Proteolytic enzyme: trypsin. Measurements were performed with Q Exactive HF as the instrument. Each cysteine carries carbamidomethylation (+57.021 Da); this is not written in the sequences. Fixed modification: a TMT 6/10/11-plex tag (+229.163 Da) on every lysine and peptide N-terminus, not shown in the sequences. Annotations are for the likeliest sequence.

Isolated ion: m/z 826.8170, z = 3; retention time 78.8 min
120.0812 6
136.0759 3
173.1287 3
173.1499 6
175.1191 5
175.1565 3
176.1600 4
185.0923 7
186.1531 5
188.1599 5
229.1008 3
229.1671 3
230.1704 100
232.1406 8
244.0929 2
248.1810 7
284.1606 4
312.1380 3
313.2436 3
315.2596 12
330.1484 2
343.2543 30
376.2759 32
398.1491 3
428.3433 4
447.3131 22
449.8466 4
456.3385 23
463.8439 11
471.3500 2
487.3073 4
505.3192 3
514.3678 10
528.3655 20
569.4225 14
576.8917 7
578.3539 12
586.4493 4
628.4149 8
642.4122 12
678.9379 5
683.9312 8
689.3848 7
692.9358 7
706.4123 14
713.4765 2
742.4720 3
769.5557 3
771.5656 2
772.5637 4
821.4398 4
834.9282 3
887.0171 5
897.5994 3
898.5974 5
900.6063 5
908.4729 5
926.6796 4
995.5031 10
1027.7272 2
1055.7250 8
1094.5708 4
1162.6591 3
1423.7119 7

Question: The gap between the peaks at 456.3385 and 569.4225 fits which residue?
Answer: A difference of 113.0840 is observed; it matches leucine or isoleucine (L/I), residue mass 113.0841.

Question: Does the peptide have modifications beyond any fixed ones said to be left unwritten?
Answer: No reportable modification.

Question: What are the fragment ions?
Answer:
m/z 229.10: int. PM
m/z 230.17: whole tag
m/z 244.09: int. DQ
m/z 312.14: int. PMT-H2O
m/z 315.26: a1
m/z 330.15: int. PMT
m/z 343.25: b1
m/z 376.28: y1
m/z 428.34: a2
m/z 447.31: y2
m/z 456.34: b2
m/z 463.84: b4(2+)
m/z 471.35: int. LK
m/z 487.31: int. KE
m/z 528.37: b5(2+)
m/z 569.42: b3
m/z 576.89: b6(2+)
m/z 578.35: y3
m/z 642.41: b7(2+)
m/z 683.93: b8-H2O(2+)
m/z 689.38: y4-NH3
m/z 692.94: b8(2+)
m/z 706.41: y4
m/z 713.48: int. LLKE
m/z 742.47: b9(2+)
m/z 821.44: y5
m/z 887.02: b12(2+)
m/z 908.47: y6
m/z 926.68: b4
m/z 995.50: y7
m/z 1027.73: a5
m/z 1055.73: b5
m/z 1094.57: y8
m/z 1423.71: y11

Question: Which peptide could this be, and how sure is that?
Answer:
1. LLLKEPMTVSSDQMAK (99%)

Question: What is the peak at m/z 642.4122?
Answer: That peak, m/z 642.4122, is b7(2+): the first 7 residues (LLLKEPM), charge 2+.

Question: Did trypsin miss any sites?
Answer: After K4; 1 in total.